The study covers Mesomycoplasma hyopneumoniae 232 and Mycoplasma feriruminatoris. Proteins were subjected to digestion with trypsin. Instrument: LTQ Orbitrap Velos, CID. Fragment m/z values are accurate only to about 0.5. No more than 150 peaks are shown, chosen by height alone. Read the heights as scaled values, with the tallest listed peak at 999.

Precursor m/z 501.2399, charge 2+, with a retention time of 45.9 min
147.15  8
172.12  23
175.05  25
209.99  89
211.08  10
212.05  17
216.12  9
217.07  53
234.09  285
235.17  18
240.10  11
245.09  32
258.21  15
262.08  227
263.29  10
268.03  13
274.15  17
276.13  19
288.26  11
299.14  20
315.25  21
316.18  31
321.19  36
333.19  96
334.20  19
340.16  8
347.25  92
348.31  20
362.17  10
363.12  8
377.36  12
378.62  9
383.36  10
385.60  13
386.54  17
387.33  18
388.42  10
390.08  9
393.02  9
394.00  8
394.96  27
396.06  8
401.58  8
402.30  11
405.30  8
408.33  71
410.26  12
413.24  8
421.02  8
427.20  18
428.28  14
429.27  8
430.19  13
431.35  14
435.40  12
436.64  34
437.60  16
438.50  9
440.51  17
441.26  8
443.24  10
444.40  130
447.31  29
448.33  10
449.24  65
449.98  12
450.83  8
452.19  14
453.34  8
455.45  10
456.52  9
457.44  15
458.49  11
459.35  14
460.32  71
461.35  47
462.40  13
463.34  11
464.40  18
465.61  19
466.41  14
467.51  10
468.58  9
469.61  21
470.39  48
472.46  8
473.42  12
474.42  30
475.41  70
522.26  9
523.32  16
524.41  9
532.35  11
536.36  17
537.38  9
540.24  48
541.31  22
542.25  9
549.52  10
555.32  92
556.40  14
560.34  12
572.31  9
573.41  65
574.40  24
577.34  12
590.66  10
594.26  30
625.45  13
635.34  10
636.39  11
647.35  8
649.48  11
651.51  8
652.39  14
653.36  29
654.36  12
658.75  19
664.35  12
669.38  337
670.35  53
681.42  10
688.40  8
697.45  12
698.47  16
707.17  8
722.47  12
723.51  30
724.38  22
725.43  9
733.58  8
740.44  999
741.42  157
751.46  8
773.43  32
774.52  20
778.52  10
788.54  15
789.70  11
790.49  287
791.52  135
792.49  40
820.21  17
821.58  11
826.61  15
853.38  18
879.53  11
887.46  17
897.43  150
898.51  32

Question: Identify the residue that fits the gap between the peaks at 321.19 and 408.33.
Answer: It works out to 87.14, which fits serine (S) (residue mass 87.03).

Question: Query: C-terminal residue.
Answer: K, lysine.

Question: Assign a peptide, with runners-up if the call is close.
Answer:
1. NFANFSSSK	99%

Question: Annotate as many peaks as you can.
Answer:
y3: 321.19
y4: 408.33
y5: 555.32
y6: 669.38
y7: 740.44
y8²⁺: 444.40
b2: 262.08
b3: 333.19
b4: 447.31
b5: 594.26
y2-NH3: 217.07
b2-NH3: 245.09
b3-H2O: 315.25
b3-NH3: 316.18
a6: 653.36
y2 or a2: 234.09
b4 M+1: 448.33
y5 M+1: 556.40
y6 M+1: 670.35
y7 M+1: 741.42

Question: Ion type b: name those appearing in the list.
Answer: b2, b3, b4 and b5.

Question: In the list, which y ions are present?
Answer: y3, y4, y5, y6, y7 and y8.